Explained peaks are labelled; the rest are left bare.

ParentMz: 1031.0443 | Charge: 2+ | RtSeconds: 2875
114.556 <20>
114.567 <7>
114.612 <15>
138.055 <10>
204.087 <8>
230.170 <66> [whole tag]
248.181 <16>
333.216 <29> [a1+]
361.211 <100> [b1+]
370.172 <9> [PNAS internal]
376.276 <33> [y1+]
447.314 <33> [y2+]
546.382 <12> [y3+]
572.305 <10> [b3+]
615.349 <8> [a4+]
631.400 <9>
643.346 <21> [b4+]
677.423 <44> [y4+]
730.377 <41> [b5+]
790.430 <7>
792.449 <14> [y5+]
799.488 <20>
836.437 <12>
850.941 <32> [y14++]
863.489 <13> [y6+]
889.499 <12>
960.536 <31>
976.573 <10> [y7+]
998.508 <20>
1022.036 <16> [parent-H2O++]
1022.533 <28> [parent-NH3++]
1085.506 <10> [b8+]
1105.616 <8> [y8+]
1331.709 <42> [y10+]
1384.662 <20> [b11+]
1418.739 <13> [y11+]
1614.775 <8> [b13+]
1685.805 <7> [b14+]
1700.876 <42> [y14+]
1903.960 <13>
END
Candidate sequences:
1. (tmt)-MPNASPEELADMVAK(tmt) - firm, 99%
Mods: a TMT 6/10/11-plex tag on the N-terminus and a TMT 6/10/11-plex tag on K15 | Formula: C83[13C]8H151N19[15N]2O28S2 | Backbone bonds with an ion: 12 of 14 | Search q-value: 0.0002 | Observed mass: 2060.074 Da | Residues the ladder does not order: P2-N3, P6-E7

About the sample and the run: The sample is from Rattus norvegicus. Sample conditions: material: adenohypophysis; multiplexed conditions: negative control and GnRH (gonadorelin) treated. The protease here was trypsin. Which instrument and fragmentation? Q Exactive HF and HCD.